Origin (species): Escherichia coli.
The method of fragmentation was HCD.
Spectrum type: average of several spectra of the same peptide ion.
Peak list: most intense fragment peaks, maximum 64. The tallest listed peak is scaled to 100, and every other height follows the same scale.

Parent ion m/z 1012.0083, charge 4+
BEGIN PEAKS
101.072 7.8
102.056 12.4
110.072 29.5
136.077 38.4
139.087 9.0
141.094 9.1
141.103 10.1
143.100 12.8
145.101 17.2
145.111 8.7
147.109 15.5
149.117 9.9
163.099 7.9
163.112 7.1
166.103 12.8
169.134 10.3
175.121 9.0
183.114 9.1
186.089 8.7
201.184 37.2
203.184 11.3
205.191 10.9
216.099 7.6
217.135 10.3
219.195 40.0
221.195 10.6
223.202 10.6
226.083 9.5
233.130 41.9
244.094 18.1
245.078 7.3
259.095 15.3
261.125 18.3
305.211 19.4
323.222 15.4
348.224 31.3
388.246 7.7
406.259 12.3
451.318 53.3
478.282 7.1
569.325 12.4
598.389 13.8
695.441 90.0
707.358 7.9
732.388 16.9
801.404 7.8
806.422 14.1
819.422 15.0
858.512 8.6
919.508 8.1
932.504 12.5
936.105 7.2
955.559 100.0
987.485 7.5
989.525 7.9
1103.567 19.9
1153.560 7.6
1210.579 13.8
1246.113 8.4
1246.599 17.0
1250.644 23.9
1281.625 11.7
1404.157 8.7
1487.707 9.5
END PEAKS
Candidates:
- (itraq8)-TYYSIGGGFIVDEEHFGQDAANEVSVPYPFK(itraq8) [confident]
Modified residues: an iTRAQ 8-plex tag on the N-terminus and an iTRAQ 8-plex tag on K31; Elemental formula: C173[13C]14H270N42[15N]2O56; Matched intensity: 63%; Cleavages seen: 15 of 30; Taxon: Escherichia coli; Order not fixed by the main ion series: I10-D19, N22-V26
Explained peaks: 101.07 is imm. Q, 102.06 is imm. E, 110.07 is imm. H, 136.08 is imm. Y, 186.09 is int(GQ), 216.10 is int(QD-28), 233.13 is int(PY-28), 244.09 is int(QD), 245.08 is int(DE), 259.10 is int(EE), 261.13 is int(PY), 305.21 is intact tag, 348.22 is y(3)^2+, 406.26 is b(1), 451.32 is y(1), 478.28 is y(5)^2+, 569.33 is b(2), 598.39 is y(2), 695.44 is y(3), 732.39 is b(3), 801.40 is b(4)-18, 819.42 is b(4), 858.51 is y(4), 932.50 is b(5), 955.56 is y(5), 989.53 is b(6), 1103.57 is b(8), 1210.58 is b(19)^2+, 1250.64 is b(9), 1281.63 is b(21)^2+, 1487.71 is b(25)-17^2+